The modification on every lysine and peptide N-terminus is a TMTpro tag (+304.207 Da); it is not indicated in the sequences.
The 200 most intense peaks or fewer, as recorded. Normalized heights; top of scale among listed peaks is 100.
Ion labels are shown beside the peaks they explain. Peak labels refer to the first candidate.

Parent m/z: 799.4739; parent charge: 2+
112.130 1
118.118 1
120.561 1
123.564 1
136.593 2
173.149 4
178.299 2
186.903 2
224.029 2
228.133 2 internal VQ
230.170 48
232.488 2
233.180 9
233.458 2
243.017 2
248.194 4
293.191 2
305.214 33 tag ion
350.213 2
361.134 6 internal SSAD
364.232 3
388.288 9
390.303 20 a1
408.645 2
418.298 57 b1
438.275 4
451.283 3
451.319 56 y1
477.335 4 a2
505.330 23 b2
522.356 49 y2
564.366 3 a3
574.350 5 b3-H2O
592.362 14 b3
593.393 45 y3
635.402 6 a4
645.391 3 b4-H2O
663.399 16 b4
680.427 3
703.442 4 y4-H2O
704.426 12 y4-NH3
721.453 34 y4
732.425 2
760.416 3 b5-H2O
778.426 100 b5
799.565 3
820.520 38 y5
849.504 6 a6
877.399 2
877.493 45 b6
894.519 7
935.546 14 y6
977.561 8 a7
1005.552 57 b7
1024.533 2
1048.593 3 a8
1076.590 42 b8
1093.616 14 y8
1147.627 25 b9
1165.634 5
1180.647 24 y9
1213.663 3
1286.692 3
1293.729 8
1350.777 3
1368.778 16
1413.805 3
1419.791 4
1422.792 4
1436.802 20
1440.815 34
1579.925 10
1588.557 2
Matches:
#1 LSSADVQAAK	0.99
PTMs: only the fixed ones | Formula: C57[13C]14H122N14[15N]4O22 | Calculated monoisotopic mass: 1596.9332 Da | Share of listed intensity explained: 76% | Bonds covered: 9 of 9 | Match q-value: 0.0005 | From protein: Cytochrome b-c1 complex subunit 2, mitochondrial (Uqcrc2, Q9DB77) | Position in protein: 366-375 | Precursor neutral mass: 1596.933 Da | Order not fixed by the main ion series: none

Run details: The biological material was derived from Mus musculus. The sample: strain: C57BL/6J; genotype: wild type; mixed in run: ages 6, 15, 24 and 30 months. Digestion of the proteins employed trypsin. Which instrument? Orbitrap Fusion Lumos.